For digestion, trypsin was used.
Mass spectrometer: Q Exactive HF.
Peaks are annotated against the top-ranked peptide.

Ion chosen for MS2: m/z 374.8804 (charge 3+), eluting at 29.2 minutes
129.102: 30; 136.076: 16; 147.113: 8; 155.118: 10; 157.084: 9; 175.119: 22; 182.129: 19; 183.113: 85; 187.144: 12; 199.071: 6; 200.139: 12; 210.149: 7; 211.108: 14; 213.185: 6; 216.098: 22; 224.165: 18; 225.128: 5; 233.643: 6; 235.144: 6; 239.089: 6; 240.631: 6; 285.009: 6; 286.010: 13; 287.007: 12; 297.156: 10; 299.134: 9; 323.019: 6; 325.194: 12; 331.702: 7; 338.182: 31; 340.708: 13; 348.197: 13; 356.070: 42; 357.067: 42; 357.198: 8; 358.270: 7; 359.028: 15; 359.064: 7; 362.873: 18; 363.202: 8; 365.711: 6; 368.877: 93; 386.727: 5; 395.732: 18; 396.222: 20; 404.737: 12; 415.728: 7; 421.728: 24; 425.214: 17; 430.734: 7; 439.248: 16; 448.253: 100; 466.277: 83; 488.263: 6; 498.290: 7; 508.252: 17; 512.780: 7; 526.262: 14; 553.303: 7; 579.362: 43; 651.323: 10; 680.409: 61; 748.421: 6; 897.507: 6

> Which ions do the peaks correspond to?
y1 +R 175.119
y2 +Y 338.182
y3 +K 466.277
y3++ 233.643
y4 +I 579.362
y5 +T 680.409
y5++ 340.708
y6++ +Q 404.737
y7++ +S 448.253
y3-NH3++ 225.128
y5-H2O++ 331.702
y6-H2O++ 395.732
y6-NH3++ 396.222
y7-H2O++ 439.248
b2-NH3 211.108
b3-H2O 297.156
b4-H2O 425.214
b5-H2O 526.262
a2 200.139
precursor-H2O+++ 368.877
internal SQ 216.098
imm Y 136.076

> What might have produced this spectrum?
QVSQTIKYR (confidence 0.99)

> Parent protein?
KxYKxGKxW signal peptide domain-containing protein (JH395_08310, A0AAX1K6T1, Lactiplantibacillus plantarum), residues 1600 to 1608; the same sequence is also encoded elsewhere (other genes: 4).

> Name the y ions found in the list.
y1, y2, y3, y4, y5, y6 and y7.

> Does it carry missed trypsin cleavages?
The count is 1, after K7.

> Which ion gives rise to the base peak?
The peak at m/z 448.253 is the ion y7++, which here means the last 7 residues (SQTIKYR), charge 2+.